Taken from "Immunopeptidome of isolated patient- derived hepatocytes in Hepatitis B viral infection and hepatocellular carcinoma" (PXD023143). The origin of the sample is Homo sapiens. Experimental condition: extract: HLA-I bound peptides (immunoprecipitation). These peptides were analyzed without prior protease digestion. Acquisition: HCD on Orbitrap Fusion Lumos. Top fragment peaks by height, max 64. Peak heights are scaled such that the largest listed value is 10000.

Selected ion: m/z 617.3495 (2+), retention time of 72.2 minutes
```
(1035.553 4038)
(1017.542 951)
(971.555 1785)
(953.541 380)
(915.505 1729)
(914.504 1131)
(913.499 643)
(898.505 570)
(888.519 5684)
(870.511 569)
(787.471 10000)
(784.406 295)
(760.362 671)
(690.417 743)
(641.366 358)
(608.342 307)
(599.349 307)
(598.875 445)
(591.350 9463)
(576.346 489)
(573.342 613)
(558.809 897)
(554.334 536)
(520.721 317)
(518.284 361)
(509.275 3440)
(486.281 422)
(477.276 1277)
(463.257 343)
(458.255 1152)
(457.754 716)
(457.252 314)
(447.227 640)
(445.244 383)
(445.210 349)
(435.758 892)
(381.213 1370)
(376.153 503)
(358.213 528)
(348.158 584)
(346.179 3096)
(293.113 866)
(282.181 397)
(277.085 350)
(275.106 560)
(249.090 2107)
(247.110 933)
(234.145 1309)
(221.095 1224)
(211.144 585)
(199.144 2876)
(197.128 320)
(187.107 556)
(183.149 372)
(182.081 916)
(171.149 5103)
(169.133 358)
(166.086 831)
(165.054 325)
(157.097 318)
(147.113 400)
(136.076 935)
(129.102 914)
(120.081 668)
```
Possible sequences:
1. VVM[+15.9949]TPVPLFSK [99%]
Modifications: oxidation on M3
Backbone bonds with an ion: 8 of 10
Order not shown by the fragments: P7-L8
Fragment matches: 147.11 y1; 234.15 y2; 381.21 y3; 591.35 y5; 690.42 y6; 787.47 y7; 888.52 y8; 1035.55 y9; 518.28 y9^2; 199.14 b2; 346.18 b3; 447.23 b4; 129.10 y1-H2O; 573.34 y5-H2O; 870.51 y8-H2O; 435.76 y8-H2O^2; 971.56 y9-CH4SO; 1017.54 y9-H2O; 486.28 y9-CH4SO^2; 509.28 y9-H2O^2; 558.81 y10-H2O^2; 282.18 b3-CH4SO; 171.15 a2; 608.34 precursor-H2O^2; 169.13 internal-PV-CO; 183.15 internal-PL-CO; 197.13 internal-PV; 211.14 internal-PL; 221.10 internal-M[+15.9949]T-CO; 247.11 internal-VM[+15.9949]; 249.09 internal-M[+15.9949]T; 348.16 internal-VM[+15.9949]T; 358.21 internal-PLF; 445.21 internal-VM[+15.9949]TP; 445.24 internal-PLFS; 554.33 internal-PVPLF; 641.37 internal-PVPLFS; 120.08 imm F